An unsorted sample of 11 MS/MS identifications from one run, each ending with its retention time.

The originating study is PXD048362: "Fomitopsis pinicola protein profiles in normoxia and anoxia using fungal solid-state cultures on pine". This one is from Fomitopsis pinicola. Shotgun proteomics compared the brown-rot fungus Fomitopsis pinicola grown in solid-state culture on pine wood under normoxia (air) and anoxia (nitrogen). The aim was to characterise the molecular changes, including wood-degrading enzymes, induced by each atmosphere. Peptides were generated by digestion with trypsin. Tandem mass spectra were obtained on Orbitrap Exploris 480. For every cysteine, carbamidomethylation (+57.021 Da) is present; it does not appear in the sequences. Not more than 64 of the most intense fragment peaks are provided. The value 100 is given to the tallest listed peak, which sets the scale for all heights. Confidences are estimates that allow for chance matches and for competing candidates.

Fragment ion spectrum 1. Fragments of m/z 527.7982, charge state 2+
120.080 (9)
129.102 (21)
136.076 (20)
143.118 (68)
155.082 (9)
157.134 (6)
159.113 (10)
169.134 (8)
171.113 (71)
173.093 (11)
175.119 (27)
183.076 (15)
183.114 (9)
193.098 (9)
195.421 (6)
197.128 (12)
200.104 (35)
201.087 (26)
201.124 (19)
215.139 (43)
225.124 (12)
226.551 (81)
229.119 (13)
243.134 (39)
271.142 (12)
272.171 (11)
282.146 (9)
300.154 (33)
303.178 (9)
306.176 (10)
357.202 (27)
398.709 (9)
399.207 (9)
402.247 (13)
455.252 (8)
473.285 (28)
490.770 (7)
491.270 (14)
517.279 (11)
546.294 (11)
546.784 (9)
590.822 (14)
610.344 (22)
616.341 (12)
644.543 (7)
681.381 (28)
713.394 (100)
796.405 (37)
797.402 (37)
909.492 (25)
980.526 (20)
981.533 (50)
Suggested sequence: ELVPVDQVR
Conf.: almost certain, 99%
Explained peaks:
y1 175.119
y3 402.247
y4 517.279
y5 616.341
y6 713.394
y6++ 357.202
b2 243.134
b2-H2O 225.124
a2 215.139
Another precursor seems to contribute: VAEVAQALDAHGLQR, charge 3, m/z 526.62; its peaks: b2 171.113, b3 300.154, y2 303.178, y4 473.285, y5 610.344, y6 681.381, y7 796.405, y8 909.492, y9 980.526
Eluted at 41.7 min

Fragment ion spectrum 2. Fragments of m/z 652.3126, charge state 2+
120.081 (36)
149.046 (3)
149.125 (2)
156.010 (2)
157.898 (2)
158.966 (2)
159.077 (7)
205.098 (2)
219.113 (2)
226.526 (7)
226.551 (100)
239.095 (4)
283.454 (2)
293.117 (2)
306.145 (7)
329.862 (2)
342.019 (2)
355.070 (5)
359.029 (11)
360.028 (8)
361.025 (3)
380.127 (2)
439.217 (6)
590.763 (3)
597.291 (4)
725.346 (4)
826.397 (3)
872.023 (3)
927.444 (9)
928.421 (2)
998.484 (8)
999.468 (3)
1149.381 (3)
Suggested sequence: TGFATTQSAYEK
Conf.: almost certain, 99%
Explained peaks:
y3 439.217
y5 597.291
y6 725.346
y7 826.397
y8 927.444
y9 998.484
b2 159.077
b3 306.145
immonium F 120.081
Eluted at 26.2 min

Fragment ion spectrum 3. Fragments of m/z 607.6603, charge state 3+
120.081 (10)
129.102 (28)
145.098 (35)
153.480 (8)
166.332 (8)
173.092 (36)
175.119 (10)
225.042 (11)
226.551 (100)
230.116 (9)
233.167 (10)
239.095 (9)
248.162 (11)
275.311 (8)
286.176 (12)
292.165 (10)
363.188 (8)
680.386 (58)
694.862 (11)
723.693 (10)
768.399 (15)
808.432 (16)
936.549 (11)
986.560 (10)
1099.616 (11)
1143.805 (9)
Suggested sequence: TALFTSTYKQPGLHTR
Conf.: almost certain, 99%
Explained peaks:
y1 175.119
y5++ 292.165
y6 680.386
y7 808.432
y8 936.549
y9 1099.616
y12++ 694.862
y13++ 768.399
b2 173.092
b3 286.176
a2 145.098
immonium F 120.081
Eluted at 34.4 min

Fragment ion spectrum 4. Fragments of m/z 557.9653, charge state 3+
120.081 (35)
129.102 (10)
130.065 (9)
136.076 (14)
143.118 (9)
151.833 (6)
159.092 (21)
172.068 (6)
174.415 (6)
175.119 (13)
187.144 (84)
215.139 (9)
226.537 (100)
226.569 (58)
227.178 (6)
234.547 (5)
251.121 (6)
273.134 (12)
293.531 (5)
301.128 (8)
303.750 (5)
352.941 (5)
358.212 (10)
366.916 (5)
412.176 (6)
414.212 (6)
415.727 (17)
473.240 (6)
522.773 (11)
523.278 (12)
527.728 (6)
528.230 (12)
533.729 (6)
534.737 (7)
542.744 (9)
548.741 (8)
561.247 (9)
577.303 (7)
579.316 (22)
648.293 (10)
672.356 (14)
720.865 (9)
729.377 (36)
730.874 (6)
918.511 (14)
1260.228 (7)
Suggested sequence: TINWLVDDAEIARR
Conf.: almost certain, 99%
Explained peaks:
y1 175.119
y6++ 358.212
y7++ 415.727
y8++ 473.240
y9++ 522.773
y10++ 579.316
y11++ 672.356
y12++ 729.377
b2 215.139
y12-NH3++ 720.865
a2 187.144
internal INW 414.212
immonium W 159.092
y9++ isotope 523.278
Eluted at 67.4 min

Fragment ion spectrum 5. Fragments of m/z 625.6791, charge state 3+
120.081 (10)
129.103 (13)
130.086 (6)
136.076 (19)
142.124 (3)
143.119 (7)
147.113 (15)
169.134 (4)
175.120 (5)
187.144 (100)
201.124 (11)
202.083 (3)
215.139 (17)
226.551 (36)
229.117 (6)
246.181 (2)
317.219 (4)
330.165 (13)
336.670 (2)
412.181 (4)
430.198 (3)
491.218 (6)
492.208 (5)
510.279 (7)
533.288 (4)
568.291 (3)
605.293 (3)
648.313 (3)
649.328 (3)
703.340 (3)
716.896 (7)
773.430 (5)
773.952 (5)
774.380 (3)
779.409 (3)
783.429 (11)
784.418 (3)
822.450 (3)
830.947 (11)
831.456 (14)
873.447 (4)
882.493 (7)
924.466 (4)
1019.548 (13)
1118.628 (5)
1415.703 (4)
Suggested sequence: TIDLGGSLVHVTTTYAVK
Conf.: almost certain, 99%
Explained peaks:
y1 147.113
y2 246.181
y3 317.219
y7 783.429
y8 882.493
y9 1019.548
y9++ 510.279
y10 1118.628
y14++ 716.896
y15++ 773.430
y16++ 830.947
b2 215.139
b3 330.165
y1-H2O 129.103
y1-NH3 130.086
y16-NH3++ 822.450
a2 187.144
internal SL 201.124
internal GGS 202.083
internal ID 229.117
immonium Y 136.076
y16++ isotope 831.456
Eluted at 69.4 min

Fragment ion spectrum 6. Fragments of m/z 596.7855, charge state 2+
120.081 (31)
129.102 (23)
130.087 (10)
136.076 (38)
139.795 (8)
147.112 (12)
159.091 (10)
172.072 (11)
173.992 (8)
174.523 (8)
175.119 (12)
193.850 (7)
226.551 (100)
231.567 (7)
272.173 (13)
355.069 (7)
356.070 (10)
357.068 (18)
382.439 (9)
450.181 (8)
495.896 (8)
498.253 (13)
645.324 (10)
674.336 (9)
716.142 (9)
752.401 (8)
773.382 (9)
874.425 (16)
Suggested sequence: GNFTQFYSTK
Conf.: almost certain, 99%
Explained peaks:
y1 147.112
y4 498.253
y5 645.324
y6 773.382
y7 874.425
b2 172.072
y1-H2O 129.102
y1-NH3 130.087
immonium F 120.081
immonium Y 136.076
Eluted at 45.8 min

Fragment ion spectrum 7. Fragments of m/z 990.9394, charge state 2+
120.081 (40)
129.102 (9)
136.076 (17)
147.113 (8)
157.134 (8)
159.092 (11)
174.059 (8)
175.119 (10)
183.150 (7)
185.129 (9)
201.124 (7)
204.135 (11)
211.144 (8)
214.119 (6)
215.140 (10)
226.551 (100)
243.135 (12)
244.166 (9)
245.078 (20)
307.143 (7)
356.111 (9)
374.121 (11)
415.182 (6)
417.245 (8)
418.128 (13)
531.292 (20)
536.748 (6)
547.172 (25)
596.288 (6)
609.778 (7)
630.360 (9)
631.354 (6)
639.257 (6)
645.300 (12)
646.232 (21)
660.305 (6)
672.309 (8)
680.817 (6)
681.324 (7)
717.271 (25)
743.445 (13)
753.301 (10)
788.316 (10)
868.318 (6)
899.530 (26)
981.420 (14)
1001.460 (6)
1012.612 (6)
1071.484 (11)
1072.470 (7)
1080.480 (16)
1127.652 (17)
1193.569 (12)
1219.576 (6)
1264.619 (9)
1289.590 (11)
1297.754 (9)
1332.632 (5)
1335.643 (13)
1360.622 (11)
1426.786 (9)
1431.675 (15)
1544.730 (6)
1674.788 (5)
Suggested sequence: [+42.0106]-MEDEVAALVIDNGSGMCK
Conf.: almost certain, 99%
Explained peaks:
y1 147.113
y2 307.143
y6 639.257
y7 753.301
y8 868.318
y9 981.420
y10 1080.480
y11 1193.569
y12 1264.619
y13 1335.643
b1 174.059
b3 418.128
b4 547.172
b5 646.232
b6 717.271
b7 788.316
y1-H2O 129.102
internal EDE-H2O 356.111
internal EDE 374.121
internal DEVA 415.182
Eluted at 98.8 min

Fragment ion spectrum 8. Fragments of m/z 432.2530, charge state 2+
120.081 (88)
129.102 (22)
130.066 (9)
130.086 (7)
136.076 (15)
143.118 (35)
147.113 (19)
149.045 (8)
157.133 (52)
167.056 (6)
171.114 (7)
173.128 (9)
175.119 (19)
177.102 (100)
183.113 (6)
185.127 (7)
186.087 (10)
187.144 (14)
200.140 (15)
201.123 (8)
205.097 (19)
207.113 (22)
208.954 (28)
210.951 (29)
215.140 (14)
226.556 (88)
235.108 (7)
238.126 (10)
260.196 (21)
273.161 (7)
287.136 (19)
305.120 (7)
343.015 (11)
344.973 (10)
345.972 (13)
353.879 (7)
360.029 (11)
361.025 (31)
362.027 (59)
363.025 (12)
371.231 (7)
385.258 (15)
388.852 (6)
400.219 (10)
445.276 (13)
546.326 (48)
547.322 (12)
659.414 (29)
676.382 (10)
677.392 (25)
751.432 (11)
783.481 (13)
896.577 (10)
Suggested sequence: GFLTGQIK
Conf.: almost certain, 99%
Explained peaks:
y1 147.113
y2 260.196
y4 445.276
y5 546.326
y6 659.414
b2 205.097
y1-H2O 129.102
y1-NH3 130.086
y3-NH3 371.231
a2 177.102
internal TGQ 287.136
internal LTGQ 400.219
immonium F 120.081
Eluted at 41.6 min

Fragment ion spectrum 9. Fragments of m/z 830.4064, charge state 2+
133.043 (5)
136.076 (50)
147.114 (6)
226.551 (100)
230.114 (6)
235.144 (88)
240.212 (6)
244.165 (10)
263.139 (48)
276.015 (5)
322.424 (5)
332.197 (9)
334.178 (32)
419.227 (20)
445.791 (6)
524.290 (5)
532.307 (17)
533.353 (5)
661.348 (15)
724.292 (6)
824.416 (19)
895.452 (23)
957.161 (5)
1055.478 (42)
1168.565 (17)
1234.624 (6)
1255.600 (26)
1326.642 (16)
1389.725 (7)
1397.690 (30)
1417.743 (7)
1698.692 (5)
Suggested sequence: YVAASLCAYELSGQK
Conf.: almost certain, 99%
Explained peaks:
y1 147.114
y3 332.197
y4 419.227
y5 532.307
y6 661.348
y7 824.416
y8 895.452
y9 1055.478
y10 1168.565
y11 1255.600
y12 1326.642
y13 1397.690
b2 263.139
b3 334.178
a2 235.144
internal AAS 230.114
immonium C(cam) 133.043
immonium Y 136.076
Eluted at 58.2 min

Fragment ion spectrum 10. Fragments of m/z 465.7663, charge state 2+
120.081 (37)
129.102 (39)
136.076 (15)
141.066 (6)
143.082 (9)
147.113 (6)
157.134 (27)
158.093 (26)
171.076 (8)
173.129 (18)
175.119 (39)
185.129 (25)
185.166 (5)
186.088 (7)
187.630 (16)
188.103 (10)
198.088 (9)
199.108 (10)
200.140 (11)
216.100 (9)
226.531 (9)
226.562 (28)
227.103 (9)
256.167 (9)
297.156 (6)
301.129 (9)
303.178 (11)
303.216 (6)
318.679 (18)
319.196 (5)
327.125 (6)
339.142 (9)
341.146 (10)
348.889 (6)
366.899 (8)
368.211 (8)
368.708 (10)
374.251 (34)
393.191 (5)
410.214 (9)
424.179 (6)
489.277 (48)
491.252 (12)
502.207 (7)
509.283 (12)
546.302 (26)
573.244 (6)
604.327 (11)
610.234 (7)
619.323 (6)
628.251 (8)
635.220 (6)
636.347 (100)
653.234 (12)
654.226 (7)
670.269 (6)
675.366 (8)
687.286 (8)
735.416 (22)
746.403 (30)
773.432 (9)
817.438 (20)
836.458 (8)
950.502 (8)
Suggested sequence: IAAALGDTAK
Conf.: almost certain, 99%
Explained peaks:
y1 147.113
y3 319.196
y5 491.252
y6 604.327
y7 675.366
y8 746.403
y9 817.438
b2 185.129
b3 256.167
y1-H2O 129.102
y2-H2O 200.140
a2 157.134
Another precursor seems to contribute: KSGHVINLGSVAGR, charge 3, m/z 465.60; its peaks: y1 175.119, y3 303.178, b4 410.214, y5 489.277, b5 509.283, y6 546.302
Eluted at 21.9 min

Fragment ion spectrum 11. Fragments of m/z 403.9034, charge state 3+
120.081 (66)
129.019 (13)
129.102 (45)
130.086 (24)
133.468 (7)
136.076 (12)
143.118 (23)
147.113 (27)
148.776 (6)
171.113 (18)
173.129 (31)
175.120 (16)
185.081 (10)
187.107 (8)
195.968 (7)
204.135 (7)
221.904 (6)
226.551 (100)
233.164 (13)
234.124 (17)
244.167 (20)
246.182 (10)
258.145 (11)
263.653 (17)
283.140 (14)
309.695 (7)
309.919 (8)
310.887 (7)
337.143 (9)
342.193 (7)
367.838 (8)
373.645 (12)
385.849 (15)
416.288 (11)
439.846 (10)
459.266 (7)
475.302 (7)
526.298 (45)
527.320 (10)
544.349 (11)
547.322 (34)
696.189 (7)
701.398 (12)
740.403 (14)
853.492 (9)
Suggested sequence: VSGLIGHAISAGK
Conf.: almost certain, 99%
Explained peaks:
y1 147.113
y2 204.135
y7++ 342.193
y8 740.403
y9 853.492
b2 187.107
b6 527.320
y1-H2O 129.102
y1-NH3 130.086
y3-NH3 258.145
b10-H2O++ 459.266
Eluted at 31.0 min